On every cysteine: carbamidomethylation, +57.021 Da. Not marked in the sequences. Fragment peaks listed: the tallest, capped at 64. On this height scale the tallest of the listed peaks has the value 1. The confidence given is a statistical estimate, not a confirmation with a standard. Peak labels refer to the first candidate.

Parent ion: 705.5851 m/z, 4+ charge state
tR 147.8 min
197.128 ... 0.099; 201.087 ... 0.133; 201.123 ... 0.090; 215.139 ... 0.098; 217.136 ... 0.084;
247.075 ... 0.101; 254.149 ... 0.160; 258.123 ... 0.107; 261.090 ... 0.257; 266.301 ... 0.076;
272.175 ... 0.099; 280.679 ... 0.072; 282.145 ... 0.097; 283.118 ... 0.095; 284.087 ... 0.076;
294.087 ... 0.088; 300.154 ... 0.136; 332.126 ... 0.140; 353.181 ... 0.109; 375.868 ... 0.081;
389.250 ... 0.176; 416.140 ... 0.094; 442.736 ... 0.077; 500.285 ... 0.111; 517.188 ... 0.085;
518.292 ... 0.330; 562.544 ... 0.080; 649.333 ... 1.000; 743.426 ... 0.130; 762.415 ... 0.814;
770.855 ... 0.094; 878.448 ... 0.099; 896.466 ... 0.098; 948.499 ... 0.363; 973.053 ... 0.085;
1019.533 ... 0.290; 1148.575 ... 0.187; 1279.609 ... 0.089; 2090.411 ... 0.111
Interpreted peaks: 197.128 internal TL-H2O, 201.087 b2, 215.139 internal TL, 247.075 internal DM, 258.123 internal AW, 261.090 internal ME, 282.145 b3-H2O, 300.154 b3, 332.126 internal MEA, 353.181 b4-H2O, 389.250 y3, 416.140 internal DAND, 500.285 y4-H2O, 518.292 y4, 649.333 y5, 762.415 y6, 770.855 b14(2+), 878.448 b8-H2O, 896.466 b8, 948.499 y7, 1019.533 y8, 1148.575 y9, 1279.609 y10
Proposed sequence: EAVALHQFQTDANDMEAWIMETLR
Assignment confidence: good, 90%
PTMs: none; Chemical formula: C122H187N33O40S2; Matched intensity: 77%; Precursor neutral mass: 2818.311 Da

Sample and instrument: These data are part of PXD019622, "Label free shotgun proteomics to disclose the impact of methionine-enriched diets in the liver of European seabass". The sample originates from Dicentrarchus labrax. Enzyme: trypsin. Spectra were acquired on Q Exactive.